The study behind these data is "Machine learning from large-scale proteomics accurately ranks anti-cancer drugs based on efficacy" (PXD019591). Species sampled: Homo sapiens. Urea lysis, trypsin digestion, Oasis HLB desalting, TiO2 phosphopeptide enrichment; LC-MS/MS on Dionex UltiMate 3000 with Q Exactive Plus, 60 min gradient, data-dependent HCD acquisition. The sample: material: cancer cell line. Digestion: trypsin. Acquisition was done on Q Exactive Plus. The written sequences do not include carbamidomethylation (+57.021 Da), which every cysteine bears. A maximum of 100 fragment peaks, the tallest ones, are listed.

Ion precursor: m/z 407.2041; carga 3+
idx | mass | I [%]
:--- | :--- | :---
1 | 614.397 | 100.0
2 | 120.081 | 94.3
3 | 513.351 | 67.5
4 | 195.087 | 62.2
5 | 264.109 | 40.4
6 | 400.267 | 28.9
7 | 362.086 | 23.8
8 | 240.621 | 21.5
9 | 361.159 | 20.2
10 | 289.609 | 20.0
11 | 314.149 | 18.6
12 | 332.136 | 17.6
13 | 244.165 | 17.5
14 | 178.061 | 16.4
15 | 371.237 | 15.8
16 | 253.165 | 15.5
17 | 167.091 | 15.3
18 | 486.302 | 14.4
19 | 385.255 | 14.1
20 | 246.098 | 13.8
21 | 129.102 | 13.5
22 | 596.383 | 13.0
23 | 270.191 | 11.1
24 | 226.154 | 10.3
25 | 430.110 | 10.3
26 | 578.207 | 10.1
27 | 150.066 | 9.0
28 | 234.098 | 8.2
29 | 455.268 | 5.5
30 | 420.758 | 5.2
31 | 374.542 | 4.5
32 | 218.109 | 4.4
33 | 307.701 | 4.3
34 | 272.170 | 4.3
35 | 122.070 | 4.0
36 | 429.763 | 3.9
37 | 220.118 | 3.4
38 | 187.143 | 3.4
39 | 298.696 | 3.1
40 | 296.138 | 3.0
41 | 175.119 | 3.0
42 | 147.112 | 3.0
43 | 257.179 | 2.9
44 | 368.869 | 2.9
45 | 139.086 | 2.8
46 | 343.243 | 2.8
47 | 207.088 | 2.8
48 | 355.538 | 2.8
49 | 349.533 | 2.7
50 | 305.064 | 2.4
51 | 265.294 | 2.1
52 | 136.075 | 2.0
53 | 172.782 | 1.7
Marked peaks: 120.08 -> imm(F), 129.10 -> y1-H2O, 147.11 -> y1, 167.09 -> a2, 195.09 -> b2, 226.15 -> y2-H2O, 244.17 -> y2, 257.18 -> y4²⁺, 264.11 -> b3-H3PO4, 270.19 -> internal-LR, 298.70 -> y5-H2O²⁺, 305.06 -> internal-HS[Phospho], 307.70 -> y5²⁺, 361.16 -> b4-H3PO4, 362.09 -> b3, 371.24 -> internal-TLR, 374.54 -> precursor-H3PO4³⁺, 400.27 -> y3, 420.76 -> y7-H2O²⁺, 429.76 -> y7²⁺, 513.35 -> y4, 596.38 -> y5-H2O, 614.40 -> y5
Sequence: GHS[Phospho]PFTLRPK (99%)
Modified residues: phosphorylation on S3 | Elemental formula: C52H83N16O16P | Calculated monoisotopic mass: 1218.5911 Da | Explained intensity: 70% | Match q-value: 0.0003 | Neutral mass: 1218.590 Da | Order not shown by the fragments: G1-H2, P4-F5